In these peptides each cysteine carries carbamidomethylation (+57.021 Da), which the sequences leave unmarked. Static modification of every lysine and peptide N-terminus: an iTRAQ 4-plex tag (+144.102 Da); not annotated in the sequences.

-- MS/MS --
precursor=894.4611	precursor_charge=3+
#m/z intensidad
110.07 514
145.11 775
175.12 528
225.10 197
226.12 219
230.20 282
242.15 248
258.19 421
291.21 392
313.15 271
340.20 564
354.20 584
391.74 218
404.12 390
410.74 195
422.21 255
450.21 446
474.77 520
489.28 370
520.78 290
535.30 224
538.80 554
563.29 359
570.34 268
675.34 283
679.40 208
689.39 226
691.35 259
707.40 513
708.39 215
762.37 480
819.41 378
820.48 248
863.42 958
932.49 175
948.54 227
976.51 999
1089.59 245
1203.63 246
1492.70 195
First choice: IPQSHIQQICENILTSGENLSR
How sure: 0.99
Elemental formula: C110[13C]3H189N34[15N]O38S
Theoretical neutral mass: 2680.3724 Da
Precursor mass error: -4.1 ppm
Intensity explained: 82%
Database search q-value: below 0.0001
Protein match: Glutathione S-transferase LANCL1 (Lancl1, O89112)
Location: 174-195
Species: Mus musculus
Precursor neutral mass: 2680.361 Da
Ion assignments: {"110.07": "Imm-H", "145.11": "cleaved tag", "175.12": "y1", "225.10": "internal SH", "226.12": "internal PQ", "230.20": "a1", "242.15": "internal IQ", "258.19": "b1", "313.15": "internal PQS", "354.20": "b5++", "404.12": "internal CEN", "410.74": "b6++", "450.21": "internal PQSH", "474.77": "b7++", "489.28": "y4", "538.80": "b8++", "563.29": "internal PQSHI", "570.34": "b4", "675.34": "y6", "679.40": "a5", "689.39": "b5-H2O", "691.35": "internal PQSHIQ", "707.40": "b5", "762.37": "y7", "820.48": "b6", "863.42": "y8", "948.54": "b7", "976.51": "y9", "1089.59": "y10", "1203.63": "y11", "1492.70": "y13"}

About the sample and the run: The sample material stems from Mus musculus. Experimental condition: material: sperm; itraq mix: Cmtm4 knockout and wild type. The peptides result from digestion with trypsin. For these measurements the instrument was Q Exactive.